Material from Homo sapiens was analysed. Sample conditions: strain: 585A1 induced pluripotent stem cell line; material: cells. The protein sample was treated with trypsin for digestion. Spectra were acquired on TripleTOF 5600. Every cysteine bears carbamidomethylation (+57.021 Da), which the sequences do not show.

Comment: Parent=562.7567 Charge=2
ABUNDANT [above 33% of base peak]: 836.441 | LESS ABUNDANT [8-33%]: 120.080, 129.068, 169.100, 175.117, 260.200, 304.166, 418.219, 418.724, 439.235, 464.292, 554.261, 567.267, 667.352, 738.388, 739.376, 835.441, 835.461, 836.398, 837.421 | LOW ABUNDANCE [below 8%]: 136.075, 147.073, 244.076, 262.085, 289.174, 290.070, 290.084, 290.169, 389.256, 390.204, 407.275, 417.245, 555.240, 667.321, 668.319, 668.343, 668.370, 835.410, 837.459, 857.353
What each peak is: y1 +R at 175.117 | y3 +YT at 439.235 | y4 +D at 554.261 | y5 +I at 667.352 | y6 +A at 738.388 | y7 +P at 835.441 | y7 2+ at 418.219 | b2 +EC at 290.084 | a2 at 262.085 | imm(Y) at 136.075
ID: ECPAIDYTR
Reliability: 0.99
Matched intensity: 25%
Bond coverage: 6 of 8
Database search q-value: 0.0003
Precursor neutral mass: 1123.499 Da
Stretches of unproven order: E1-C2, Y7-T8